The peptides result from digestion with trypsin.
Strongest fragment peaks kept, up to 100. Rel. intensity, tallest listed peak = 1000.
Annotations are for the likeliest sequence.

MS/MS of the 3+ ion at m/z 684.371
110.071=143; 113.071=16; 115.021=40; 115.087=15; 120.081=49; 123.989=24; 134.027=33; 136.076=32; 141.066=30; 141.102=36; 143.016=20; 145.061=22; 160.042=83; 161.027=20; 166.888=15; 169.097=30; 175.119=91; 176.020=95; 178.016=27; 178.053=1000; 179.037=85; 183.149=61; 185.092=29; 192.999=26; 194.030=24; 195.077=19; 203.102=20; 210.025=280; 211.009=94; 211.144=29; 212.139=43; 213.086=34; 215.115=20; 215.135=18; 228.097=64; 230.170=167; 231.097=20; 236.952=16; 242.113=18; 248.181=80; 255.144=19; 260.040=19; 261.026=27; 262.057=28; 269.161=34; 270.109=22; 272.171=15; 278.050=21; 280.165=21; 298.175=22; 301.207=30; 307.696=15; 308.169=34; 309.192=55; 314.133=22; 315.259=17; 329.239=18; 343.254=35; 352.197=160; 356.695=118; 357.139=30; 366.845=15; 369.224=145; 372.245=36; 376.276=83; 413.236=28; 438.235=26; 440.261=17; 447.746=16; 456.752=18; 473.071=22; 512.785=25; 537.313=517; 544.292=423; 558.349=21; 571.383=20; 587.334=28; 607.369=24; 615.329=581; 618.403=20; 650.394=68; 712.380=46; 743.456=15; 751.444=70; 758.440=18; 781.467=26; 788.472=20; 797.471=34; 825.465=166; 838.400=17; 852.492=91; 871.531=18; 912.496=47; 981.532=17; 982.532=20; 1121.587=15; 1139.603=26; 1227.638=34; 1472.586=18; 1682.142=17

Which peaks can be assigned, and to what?
b5 = 615.329, y5 = 537.313, b4 = 544.292, cleaved tag = 230.170, b7 = 825.465, y3-17 = 352.197, y3 = 369.224, y8 = 852.492, y1 = 175.119, y7 = 751.444, y6 = 650.394, b8 = 912.496, b6 = 712.380, b2 = 372.245, a7 = 797.471, y5^2+ = 269.161, b1 = 301.207, a5 = 587.334, TTLP internal = 413.236, y11 = 1139.603, PLS internal = 298.175, PLS-18 internal = 280.165, y9 M+1 = 982.532, y2-17 = 255.144, y4 = 440.261, y9 = 981.532, y11-18 = 1121.587, y2 = 272.171

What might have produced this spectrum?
{"(tmt)-AAGDAPLSGTETTLPAPPR": 0.99}

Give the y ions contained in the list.
y1, y2, y3, y4, y5, y6, y7, y8, y9 and y11.